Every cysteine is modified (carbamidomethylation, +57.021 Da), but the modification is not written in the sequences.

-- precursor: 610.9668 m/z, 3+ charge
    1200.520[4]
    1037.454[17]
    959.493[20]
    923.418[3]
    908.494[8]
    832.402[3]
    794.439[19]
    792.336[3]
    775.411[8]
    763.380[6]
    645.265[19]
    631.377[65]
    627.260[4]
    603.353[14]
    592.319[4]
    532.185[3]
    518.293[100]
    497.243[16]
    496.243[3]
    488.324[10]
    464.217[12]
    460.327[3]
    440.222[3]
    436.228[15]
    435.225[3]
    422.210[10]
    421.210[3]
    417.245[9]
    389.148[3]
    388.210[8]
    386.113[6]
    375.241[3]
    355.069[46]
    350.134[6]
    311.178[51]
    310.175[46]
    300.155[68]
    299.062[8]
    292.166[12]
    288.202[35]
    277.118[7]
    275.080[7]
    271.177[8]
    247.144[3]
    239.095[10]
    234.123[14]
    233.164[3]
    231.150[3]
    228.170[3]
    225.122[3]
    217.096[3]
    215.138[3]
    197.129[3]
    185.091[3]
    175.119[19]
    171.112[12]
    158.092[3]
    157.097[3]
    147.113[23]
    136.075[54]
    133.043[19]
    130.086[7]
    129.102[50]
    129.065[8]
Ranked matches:
1) KVFLDCCNYITELR (secure, 99%)
Mods: only the fixed ones
Calculated mass: 1829.8804 Da
Precursor error: -1.0 ppm
Protein: Complement C3 (C3, P01024)
Protein positions: 722-735
Neutral mass: 1829.879 Da
Order not fixed by the main ion series: K1-V2
Interpreted peaks:
mz,ion
518.293,y4
631.377,y5
136.075,immonium Y
288.202,y2
133.043,immonium C(cam)
175.119,y1
794.439,y6
1037.454,b8
603.353,b5
488.324,b4
417.245,y3
908.494,y7
271.177,y2-NH3
763.380,b6
1200.520,b9
460.327,a4
375.241,b3
158.092,y1-NH3
389.148,internal LDC
923.418,b7
228.170,b2

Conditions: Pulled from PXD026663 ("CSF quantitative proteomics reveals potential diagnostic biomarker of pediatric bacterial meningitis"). Sample species: Homo sapiens. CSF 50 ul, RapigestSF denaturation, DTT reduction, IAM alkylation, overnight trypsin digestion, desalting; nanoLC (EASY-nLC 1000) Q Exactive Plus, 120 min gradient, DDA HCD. Sample conditions: material: cerebrospinal fluid. Enzyme used for proteolysis: trypsin. Note that fragments of known charge are reported as if singly charged.